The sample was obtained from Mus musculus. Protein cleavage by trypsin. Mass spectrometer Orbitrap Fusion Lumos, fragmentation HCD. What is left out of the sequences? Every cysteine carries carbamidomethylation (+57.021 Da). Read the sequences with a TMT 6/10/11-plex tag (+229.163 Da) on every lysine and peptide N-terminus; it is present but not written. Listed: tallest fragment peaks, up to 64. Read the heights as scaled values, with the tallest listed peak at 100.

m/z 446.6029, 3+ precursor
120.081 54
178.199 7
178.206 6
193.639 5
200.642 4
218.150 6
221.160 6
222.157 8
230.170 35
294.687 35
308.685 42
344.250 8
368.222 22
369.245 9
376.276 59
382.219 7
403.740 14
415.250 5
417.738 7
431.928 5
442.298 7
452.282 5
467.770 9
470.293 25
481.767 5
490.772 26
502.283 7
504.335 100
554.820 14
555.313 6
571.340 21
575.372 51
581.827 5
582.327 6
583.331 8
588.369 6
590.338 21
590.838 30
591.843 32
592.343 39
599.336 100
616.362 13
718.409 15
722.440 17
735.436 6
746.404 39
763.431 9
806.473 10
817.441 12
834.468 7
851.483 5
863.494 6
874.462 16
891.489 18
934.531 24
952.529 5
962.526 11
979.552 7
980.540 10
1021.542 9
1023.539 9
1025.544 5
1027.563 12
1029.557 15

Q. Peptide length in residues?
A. A total of 8 residues.

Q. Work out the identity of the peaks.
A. y1 376.276, y3 504.335, y4 575.372, y5 722.440, y6 851.483, y7 952.529, b1^2+ 193.639, b3 616.362, b3^2+ 308.685, b4 763.431, b4^2+ 382.219, b5 834.468, b5^2+ 417.738, b6 891.489, b7 962.526, b7^2+ 481.767, b2-17 470.293, b3-17 599.336, b4-17 746.404, b5-17 817.441, b6-17 874.462, a3 588.369, a4 735.436, a5 806.473, a6 863.494, a7 934.531, immonium F 120.081, tag ion 230.170

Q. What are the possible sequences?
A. RTEFAGAK - 99%

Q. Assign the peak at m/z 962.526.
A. m/z 962.526 = b7; the first 7 residues (RTEFAGA), charge 1+.